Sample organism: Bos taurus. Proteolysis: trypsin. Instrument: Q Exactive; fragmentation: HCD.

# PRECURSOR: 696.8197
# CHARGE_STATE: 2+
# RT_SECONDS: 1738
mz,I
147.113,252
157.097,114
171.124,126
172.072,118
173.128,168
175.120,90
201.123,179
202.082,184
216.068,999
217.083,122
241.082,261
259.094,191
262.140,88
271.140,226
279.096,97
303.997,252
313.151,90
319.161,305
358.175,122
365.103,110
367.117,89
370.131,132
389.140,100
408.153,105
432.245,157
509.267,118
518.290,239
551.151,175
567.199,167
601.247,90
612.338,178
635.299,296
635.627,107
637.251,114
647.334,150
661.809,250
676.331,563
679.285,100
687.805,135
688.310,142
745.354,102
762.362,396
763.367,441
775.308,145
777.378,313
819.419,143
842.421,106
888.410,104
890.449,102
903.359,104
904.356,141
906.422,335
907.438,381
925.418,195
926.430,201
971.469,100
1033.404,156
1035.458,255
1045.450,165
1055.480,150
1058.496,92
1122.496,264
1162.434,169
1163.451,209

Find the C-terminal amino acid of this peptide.
It is lysine (K).

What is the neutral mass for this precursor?
Using (m/z − 1.00728) × 2, the mass is 1391.625 Da.

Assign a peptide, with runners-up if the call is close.
VGNSEETPM[Oxidation]IGDK
Match probability: 0.99
Close rivals: n/a

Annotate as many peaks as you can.
147.113	y1 +K
262.140	y2 +D
319.161	y3 +G
432.245	y4 +I
676.331	y6 +PM[Oxidation]
777.378	y7 +T
906.422	y8 +E
1035.458	y9 +E
1122.496	y10 +S
157.097	b2 +VG
271.140	b3 +N
358.175	b4 +S
612.338	y6-CH4SO
842.421	y8-CH4SO
888.410	y8-H2O
971.469	y9-CH4SO
1058.496	y10-CH4SO
688.310	prec-NH3 2+
Probably co-isolated: KEEEEEEEEYDEGSNLK (3+, m/z 695.96): y5 518.290, y6 647.334, y7 762.362, b7 903.359